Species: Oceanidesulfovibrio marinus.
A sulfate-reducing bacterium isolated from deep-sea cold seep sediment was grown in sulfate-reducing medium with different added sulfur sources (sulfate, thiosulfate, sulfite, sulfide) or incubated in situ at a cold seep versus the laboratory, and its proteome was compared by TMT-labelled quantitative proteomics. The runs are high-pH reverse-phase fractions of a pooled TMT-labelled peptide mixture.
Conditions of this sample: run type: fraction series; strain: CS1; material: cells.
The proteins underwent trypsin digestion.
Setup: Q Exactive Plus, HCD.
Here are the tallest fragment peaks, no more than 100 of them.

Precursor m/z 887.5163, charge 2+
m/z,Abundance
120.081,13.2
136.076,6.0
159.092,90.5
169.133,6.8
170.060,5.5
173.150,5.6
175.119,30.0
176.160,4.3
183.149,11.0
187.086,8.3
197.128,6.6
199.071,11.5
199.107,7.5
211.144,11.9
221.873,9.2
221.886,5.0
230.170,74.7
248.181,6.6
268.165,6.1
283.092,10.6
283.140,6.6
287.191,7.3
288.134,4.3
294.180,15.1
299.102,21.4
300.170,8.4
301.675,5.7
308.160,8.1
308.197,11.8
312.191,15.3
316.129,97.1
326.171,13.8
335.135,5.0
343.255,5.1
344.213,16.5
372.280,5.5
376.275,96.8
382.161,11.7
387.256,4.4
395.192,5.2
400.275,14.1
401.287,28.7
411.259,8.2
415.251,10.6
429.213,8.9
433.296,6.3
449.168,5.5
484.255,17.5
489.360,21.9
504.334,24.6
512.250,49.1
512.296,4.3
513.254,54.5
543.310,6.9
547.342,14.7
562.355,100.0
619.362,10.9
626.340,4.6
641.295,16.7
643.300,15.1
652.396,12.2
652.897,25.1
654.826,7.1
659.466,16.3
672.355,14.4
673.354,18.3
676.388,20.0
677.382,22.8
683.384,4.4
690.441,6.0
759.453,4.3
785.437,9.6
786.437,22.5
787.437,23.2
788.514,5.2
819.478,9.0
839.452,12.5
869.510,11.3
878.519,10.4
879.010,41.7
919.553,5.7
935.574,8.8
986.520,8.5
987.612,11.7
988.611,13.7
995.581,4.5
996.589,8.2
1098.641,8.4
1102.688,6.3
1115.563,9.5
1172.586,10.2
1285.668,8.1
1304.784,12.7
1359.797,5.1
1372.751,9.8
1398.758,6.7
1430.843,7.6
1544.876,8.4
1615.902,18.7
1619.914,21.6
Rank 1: [TMT6plex]-GLFEYFEGIIK[TMT6plex] (99%)
PTMs: a TMT 6/10/11-plex tag on the N-terminus and a TMT 6/10/11-plex tag on K11
Elemental formula: C81[13C]8H134N14[15N]2O21
Matched intensity: 26%
Bond coverage: 10 of 10
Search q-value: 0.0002
Precursor neutral mass: 1773.018 Da
Matched peaks: y1 = 376.275, y2 = 489.360, y4 = 659.466, y5 = 788.514, y6 = 935.574, y7 = 1098.641, b1 = 287.191, b2 = 400.275, b3 = 547.342, b4 = 676.388, b5 = 839.452, b6 = 986.520, b7 = 1115.563, b8 = 1172.586, b9 = 1285.668, b10 = 1398.758, a2 = 372.280, precursor-H2O^2+ = 878.519, precursor-NH3^2+ = 879.010, F immonium = 120.081, Y immonium = 136.076, cleaved tag = 230.170